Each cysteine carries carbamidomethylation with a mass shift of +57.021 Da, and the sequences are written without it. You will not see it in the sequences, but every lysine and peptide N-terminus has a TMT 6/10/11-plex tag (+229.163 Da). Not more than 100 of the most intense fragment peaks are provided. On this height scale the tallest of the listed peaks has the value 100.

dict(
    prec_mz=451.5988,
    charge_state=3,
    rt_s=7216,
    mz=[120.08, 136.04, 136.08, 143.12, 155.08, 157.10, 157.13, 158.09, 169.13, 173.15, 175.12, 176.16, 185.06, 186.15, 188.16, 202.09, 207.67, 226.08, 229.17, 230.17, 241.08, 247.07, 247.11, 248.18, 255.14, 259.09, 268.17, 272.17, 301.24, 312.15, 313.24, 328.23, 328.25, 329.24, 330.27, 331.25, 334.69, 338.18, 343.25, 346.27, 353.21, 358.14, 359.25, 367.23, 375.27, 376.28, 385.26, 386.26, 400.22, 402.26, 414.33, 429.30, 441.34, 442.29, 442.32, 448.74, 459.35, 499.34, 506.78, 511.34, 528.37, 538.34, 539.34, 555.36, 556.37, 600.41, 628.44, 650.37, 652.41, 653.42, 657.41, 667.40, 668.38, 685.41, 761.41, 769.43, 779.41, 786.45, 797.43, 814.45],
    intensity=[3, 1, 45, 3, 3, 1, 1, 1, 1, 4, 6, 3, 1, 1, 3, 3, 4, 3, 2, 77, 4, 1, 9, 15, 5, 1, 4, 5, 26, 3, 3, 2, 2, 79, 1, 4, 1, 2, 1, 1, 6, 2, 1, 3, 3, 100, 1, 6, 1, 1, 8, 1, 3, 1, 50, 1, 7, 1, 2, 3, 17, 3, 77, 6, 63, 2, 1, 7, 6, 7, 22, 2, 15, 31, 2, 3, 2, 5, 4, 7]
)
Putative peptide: VINEEYK, 99%
Modifications: only the fixed ones; Molecular formula: C56[13C]8H103N11[15N]2O18; Monoisotopic mass: 1351.7753 Da; Intensity explained: 78%; Precursor neutral mass: 1351.775 Da; Stretches of unproven order: none
Peak annotations:
| m/z | ion |
|---|---|
| 376.28 | y1 +K |
| 539.34 | y2 +Y |
| 668.38 | y3 +E |
| 334.69 | y3^2 |
| 797.43 | y4 +E |
| 329.24 | b1 +V |
| 442.32 | b2 +I |
| 556.37 | b3 +N |
| 685.41 | b4 +E |
| 814.45 | b5 +E |
| 359.25 | y1-NH3 |
| 650.37 | y3-H2O |
| 779.41 | y4-H2O |
| 667.40 | b4-H2O |
| 301.24 | a1 |
| 414.33 | a2 |
| 528.37 | a3 |
| 657.41 | a4 |
| 786.45 | a5 |
| 241.08 | int. EE-H2O |
| 259.09 | int. EE |
| 136.08 | imm. Y |
| 230.17 | cleaved tag |

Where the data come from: The biological material was derived from Homo sapiens. Conditions of this sample: material: lung tissue; clinical group: never-smoker lung adenocarcinoma without EGFR or ALK alteration; extract: tryptic peptides, high-pH reversed-phase fraction, global proteome; fraction: 14. The sample was digested using trypsin. Spectra from Q Exactive, fragmentation method HCD.